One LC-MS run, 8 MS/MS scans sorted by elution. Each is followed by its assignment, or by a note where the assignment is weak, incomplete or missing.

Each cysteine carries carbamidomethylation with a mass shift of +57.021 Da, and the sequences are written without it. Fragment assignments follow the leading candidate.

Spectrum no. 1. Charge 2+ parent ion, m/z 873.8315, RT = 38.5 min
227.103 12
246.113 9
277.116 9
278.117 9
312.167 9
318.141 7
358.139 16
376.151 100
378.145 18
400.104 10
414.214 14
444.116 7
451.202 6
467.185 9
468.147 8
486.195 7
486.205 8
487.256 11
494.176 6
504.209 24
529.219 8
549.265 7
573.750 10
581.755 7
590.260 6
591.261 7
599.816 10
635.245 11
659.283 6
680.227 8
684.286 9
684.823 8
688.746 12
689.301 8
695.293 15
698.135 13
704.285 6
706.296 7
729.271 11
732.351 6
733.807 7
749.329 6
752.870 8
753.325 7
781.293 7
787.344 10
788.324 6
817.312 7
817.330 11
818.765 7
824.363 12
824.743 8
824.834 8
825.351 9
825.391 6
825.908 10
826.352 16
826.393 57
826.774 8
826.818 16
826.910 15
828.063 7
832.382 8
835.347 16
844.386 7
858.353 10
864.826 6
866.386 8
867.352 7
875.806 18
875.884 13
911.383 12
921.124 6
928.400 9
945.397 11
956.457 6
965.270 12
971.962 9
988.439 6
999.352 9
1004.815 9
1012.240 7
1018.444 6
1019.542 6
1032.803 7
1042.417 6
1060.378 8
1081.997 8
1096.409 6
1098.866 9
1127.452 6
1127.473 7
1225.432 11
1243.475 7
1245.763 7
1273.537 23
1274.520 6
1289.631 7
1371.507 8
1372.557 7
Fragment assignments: 376.151 = y3 | 504.209 = y4 | 1273.537 = b12-H3PO4 | 358.139 = y3-H2O | 1225.432 = b11-H2O | 945.397 = b9-H3PO4 | 858.353 = b8-H3PO4 | 277.116 = b2 | 1371.507 = b12 | 486.205 = y4-H2O | 824.834 = prec-H3PO4^2+ | 1372.557 = y13-H3PO4 | 444.116 = b3 | 864.826 = prec-H2O^2+ | 704.285 = y6 | 1096.409 = b10-H2O
Potential peptides: {"FES(+79.97)PESQASAEQPEM": "70%", "FESPES(+79.97)QASAEQPEM": "10%", "FESPESQAS(+79.97)AEQPEM": "5%"}
Localization is not certain.

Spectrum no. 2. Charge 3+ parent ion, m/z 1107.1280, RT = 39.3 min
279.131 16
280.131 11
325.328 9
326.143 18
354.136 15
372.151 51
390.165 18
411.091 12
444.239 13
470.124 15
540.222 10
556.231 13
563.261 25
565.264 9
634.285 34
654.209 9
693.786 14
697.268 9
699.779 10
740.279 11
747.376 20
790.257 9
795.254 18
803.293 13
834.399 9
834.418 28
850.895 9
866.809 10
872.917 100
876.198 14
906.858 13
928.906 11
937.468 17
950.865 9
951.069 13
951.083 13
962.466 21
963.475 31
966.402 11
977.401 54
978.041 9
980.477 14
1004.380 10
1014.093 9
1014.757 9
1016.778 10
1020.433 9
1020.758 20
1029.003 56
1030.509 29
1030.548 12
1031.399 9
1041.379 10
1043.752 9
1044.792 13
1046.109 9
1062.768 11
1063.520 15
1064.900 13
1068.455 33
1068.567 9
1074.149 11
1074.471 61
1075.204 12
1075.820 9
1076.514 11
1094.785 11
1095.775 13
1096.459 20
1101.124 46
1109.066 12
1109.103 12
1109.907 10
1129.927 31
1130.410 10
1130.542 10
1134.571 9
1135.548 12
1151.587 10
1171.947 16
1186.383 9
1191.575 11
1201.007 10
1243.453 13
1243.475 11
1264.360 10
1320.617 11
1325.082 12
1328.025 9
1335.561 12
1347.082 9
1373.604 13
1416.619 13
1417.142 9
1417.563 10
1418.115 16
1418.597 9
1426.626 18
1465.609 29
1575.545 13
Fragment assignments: 872.917 = y17^2+ | 1074.471 = prec-H3PO4^3+ | 1029.003 = y20^2+ | 372.151 = b4-H2O | 1101.124 = prec-H2O^3+ | 1465.609 = y27^2+ | 834.418 = y7 | 563.261 = y4 | 962.466 = y8 | 747.376 = y6 | 326.143 = internal-PGGN | 390.165 = b4 | 1063.520 = y9 | 980.477 = y19^2+ | 556.231 = b6-H2O | 1064.900 = b20^2+ | 1416.619 = y27-H3PO4^2+ | 803.293 = b8-H3PO4 | 1575.545 = b14 | 1243.475 = b24^2+ | 1320.617 = y12 | 1191.575 = y11 | 1134.571 = y10
Potential peptides: {"SSSQPSS(+79.97)CCSDPSKPGGNVEGATQSLAEQMR": "35%", "SSSQPSSCCS(+79.97)DPSKPGGNVEGATQSLAEQMR": "35%", "SSSQPS(+79.97)SCCSDPSKPGGNVEGATQSLAEQMR": "10%", "S(+79.97)SSQPSSCCSDPSKPGGNVEGATQSLAEQMR": "5%"}
Localization is not certain.

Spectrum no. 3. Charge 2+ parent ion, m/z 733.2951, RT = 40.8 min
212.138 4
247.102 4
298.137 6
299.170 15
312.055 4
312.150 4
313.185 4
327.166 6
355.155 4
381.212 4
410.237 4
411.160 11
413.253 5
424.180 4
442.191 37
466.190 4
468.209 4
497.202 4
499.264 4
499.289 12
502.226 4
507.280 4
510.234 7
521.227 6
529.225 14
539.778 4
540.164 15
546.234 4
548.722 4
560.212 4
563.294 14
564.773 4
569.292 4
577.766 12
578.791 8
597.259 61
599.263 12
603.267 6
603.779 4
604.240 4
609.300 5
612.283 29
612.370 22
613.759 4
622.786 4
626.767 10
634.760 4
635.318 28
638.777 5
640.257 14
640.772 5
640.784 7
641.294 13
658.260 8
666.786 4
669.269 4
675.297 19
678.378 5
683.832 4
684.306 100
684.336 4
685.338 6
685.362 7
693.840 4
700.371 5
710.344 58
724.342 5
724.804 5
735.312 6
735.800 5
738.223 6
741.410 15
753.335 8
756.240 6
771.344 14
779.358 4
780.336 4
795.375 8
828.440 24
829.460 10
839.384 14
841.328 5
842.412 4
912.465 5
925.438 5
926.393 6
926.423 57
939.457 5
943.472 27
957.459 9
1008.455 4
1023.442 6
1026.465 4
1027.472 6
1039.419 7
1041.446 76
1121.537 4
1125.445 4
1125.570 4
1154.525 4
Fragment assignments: 684.306 = prec-H3PO4^2+ | 1041.446 = y9 | 597.259 = y5 | 710.344 = y6 | 926.423 = y8 | 442.191 = b5-H3PO4 | 943.472 = y9-H3PO4 | 828.440 = y8-H3PO4 | 612.370 = y6-H3PO4 | 540.164 = b5 | 741.410 = y7-H3PO4 | 529.225 = b6-H3PO4 | 771.344 = b8-H3PO4 | 839.384 = y7 | 499.289 = y5-H3PO4 | 577.766 = y10^2+ | 411.160 = y3 | 658.260 = b7-H3PO4 | 640.784 = y12-H3PO4^2+ | 327.166 = b4-H3PO4 | 738.223 = b7-H2O | 756.240 = b7 | 521.227 = y9^2+ | 1154.525 = y10 | 312.055 = b3 | 313.185 = y3-H3PO4
Potential peptides: {"SGS(+79.97)LDSELSVS(+79.97)PK": "85%", "S(+79.97)GSLDSELSVS(+79.97)PK": "15%"}
Localization is not certain.

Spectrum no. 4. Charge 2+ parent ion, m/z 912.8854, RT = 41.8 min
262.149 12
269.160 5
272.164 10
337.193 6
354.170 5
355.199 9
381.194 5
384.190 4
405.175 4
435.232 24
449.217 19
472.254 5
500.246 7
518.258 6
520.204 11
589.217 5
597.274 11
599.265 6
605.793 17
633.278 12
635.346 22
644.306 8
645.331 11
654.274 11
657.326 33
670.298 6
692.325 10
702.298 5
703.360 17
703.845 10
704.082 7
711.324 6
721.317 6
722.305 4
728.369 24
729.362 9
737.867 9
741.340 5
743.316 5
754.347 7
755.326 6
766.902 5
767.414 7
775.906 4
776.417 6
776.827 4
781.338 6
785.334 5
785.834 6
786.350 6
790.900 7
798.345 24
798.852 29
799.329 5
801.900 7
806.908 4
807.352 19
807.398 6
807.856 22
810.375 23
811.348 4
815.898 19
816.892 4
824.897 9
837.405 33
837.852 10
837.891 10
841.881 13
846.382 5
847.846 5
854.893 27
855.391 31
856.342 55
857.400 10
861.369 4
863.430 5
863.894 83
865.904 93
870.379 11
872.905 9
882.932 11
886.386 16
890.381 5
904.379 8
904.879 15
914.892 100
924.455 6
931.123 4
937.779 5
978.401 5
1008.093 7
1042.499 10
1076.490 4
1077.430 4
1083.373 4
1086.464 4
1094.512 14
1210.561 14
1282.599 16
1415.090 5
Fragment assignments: 863.894 = prec-H3PO4^2+ | 856.342 = y15^2+ | 837.405 = y7 | 435.232 = y3 | 635.346 = y5 | 807.856 = y15-H3PO4^2+ isotope | 807.352 = y15-H3PO4^2+ | 904.879 = prec-NH3^2+ isotope | 1094.512 = y10-H3PO4 | 633.278 = b6 | 520.204 = internal-PGSYD | 355.199 = b4 | 904.379 = prec-NH3^2+ | 500.246 = b5-H2O | 518.258 = b5 | 702.298 = b7-H2O | 890.381 = b9-H3PO4 | 405.175 = internal-PGSY
Potential peptides: {"LPGSYDSTS(+79.97)SDSLYPR": "40%", "LPGSYDS(+79.97)TSSDSLYPR": "30%", "LPGSYDST(+79.97)SSDSLYPR": "15%"}
Localization is not certain.

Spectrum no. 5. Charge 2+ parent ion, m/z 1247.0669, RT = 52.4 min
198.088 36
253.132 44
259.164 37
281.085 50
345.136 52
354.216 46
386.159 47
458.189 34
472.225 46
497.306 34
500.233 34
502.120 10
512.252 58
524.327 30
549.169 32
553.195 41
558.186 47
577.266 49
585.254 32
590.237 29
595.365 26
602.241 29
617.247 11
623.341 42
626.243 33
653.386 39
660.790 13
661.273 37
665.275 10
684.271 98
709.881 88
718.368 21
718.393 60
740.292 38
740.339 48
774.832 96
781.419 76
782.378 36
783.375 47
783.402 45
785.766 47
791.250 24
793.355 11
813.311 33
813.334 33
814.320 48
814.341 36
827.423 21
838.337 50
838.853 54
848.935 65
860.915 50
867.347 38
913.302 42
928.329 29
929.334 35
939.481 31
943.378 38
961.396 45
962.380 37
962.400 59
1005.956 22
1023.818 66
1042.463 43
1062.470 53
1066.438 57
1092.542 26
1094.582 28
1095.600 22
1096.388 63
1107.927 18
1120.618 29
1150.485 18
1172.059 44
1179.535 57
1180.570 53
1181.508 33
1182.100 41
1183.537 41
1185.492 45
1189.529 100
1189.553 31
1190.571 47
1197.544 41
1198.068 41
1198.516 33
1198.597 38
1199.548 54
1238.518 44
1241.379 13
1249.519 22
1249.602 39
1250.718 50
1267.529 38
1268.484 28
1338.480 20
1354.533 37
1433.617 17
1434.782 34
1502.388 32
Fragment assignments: 781.419 = y7 | 345.136 = b3 | 783.402 = y15^2+ | 961.396 = b9-H3PO4 | 1198.068 = prec-H3PO4^2+ | 1434.782 = y14 | 939.481 = y18-NH3^2+ | 524.327 = y4 | 928.329 = b8 | 1094.582 = y10 | 595.365 = y5
Potential peptides: {"QESS(+79.97)SSLEMPSGVALEEGAHVLR": "35%", "QES(+79.97)SSSLEMPSGVALEEGAHVLR": "20%", "QESSS(+79.97)SLEMPSGVALEEGAHVLR": "20%", "QESSSS(+79.97)LEMPSGVALEEGAHVLR": "15%"}
Localization is not certain.

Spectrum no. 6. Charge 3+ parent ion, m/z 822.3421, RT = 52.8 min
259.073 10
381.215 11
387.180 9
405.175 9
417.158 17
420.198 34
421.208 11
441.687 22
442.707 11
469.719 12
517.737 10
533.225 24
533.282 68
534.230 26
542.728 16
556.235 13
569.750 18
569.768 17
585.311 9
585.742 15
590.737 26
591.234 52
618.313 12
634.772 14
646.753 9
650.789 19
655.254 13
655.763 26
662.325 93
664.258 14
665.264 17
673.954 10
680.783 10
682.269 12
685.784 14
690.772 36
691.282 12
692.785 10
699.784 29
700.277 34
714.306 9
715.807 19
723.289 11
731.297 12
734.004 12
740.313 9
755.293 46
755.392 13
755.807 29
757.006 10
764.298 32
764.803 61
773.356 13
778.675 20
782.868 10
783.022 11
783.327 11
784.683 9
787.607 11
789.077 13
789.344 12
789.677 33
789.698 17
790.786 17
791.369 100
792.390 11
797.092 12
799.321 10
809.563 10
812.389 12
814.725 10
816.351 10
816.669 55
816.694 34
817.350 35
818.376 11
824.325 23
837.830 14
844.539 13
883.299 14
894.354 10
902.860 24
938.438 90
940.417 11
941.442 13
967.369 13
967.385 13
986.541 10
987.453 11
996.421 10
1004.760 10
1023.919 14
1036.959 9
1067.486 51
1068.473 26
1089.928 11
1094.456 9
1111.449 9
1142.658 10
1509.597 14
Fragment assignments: 791.369 = y6 | 662.325 = y5 | 938.438 = y7 | 533.282 = y4 | 816.669 = prec-NH3^3+ | 591.234 = b10-NH3^2+ | 1067.486 = y8 | 755.293 = b13-H2O^2+ | 690.772 = b12-H2O^2+ | 420.198 = y3 | 764.298 = b13^2+ | 755.807 = b13-NH3^2+ | 699.784 = b12^2+ | 590.737 = b10-H2O^2+ | 655.763 = b11-NH3^2+ | 650.789 = b12-H3PO4^2+ | 417.158 = internal-SEAE | 569.768 = y9^2+ | 789.698 = prec-H3PO4^3+ | 664.258 = b11^2+ | 837.830 = b14^2+ | 1509.597 = b13-H2O | 883.299 = b7-H2O | 773.356 = y6-H2O | 655.254 = b11-H2O^2+ | 556.235 = b9^2+ | 469.719 = y7^2+ | 691.282 = b12-NH3^2+ | 782.868 = y13^2+ | 816.351 = prec-H2O^3+ | 259.073 = b2-H2O | 387.180 = y6-H2O^2+ | 1111.449 = b9
Potential peptides: {"EM(+15.99)DT(+79.97)ARTPLSEAEFEEIMNR": "50%", "EM(+15.99)DTART(+79.97)PLSEAEFEEIMNR": "40%"}
Localization is not certain.

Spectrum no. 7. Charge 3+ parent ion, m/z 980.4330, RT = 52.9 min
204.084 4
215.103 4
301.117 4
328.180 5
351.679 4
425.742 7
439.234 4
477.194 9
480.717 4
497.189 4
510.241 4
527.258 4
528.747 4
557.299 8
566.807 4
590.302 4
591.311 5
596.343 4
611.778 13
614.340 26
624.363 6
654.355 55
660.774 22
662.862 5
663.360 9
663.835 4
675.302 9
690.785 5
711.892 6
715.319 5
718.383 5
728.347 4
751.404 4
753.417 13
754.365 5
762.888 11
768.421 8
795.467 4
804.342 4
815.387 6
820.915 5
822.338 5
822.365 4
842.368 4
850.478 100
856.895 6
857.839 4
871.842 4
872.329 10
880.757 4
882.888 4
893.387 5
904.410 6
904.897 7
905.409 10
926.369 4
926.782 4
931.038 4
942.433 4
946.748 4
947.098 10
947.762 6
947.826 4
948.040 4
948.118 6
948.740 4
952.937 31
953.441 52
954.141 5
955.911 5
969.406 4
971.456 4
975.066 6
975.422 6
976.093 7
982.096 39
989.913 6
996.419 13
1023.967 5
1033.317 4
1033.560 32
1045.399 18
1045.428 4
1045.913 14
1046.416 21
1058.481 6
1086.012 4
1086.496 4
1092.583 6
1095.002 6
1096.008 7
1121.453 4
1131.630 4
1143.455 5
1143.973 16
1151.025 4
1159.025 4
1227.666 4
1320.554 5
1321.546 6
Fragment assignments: 850.478 = y8 | 654.355 = y6 | 753.417 = y7 | 762.888 = y14^2+ | 675.302 = internal-PTFSNQ | 477.194 = b4-H3PO4 | 557.299 = y5 | 425.742 = y8^2+ | 947.762 = prec-H3PO4^3+ | 1092.583 = y10 | 754.365 = y14-NH3^2+ | 590.302 = y11^2+ | 1086.012 = y20^2+ | 946.748 = y25^3+ | 663.835 = y12^2+ | 1033.317 = b8
Potential peptides: {"TYET(+79.97)PPPS(+79.97)PGLDPTFSNQPVPPDAVR": "55%", "T(+79.97)YETPPPS(+79.97)PGLDPTFSNQPVPPDAVR": "25%"}
Localization is not certain.

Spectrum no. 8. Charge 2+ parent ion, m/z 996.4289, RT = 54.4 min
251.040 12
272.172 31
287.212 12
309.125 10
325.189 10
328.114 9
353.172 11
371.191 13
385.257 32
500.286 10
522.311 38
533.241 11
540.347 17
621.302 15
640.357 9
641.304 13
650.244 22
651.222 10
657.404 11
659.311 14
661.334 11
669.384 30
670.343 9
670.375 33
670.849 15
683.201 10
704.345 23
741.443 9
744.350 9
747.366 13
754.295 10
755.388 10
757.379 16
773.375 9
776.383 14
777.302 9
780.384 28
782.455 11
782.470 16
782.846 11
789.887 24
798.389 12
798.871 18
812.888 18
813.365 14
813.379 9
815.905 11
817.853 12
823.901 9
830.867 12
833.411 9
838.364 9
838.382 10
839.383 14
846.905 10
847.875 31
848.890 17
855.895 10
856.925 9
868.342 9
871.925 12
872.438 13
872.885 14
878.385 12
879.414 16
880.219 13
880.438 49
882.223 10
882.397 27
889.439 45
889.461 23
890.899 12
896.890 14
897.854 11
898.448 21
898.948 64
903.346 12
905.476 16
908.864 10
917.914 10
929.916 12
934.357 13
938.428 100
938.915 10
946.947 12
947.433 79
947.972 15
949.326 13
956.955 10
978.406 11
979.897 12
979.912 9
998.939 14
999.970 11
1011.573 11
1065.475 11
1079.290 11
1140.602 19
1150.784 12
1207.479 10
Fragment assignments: 947.433 = prec-H3PO4^2+ | 522.311 = y4 | 385.257 = y3 | 272.172 = y2 | 669.384 = y5 | 782.470 = y6 | 670.849 = y11-NH3^2+ isotope | 371.191 = b4-H3PO4 | 890.899 = y15-H3PO4^2+ | 1011.573 = y8 | 670.343 = y11-NH3^2+
Potential peptides: {"LSST(+79.97)S(+79.97)SEETQLFHIPR": "15%", "LS(+79.97)STS(+79.97)SEETQLFHIPR": "15%", "LS(+79.97)STSS(+79.97)EETQLFHIPR": "10%", "LSST(+79.97)SS(+79.97)EETQLFHIPR": "10%"}
Localization is not certain.

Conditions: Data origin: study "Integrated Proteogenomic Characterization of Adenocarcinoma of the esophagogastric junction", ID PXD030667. Source organism: Homo sapiens. The protease here was trypsin. Instrument | autoflex.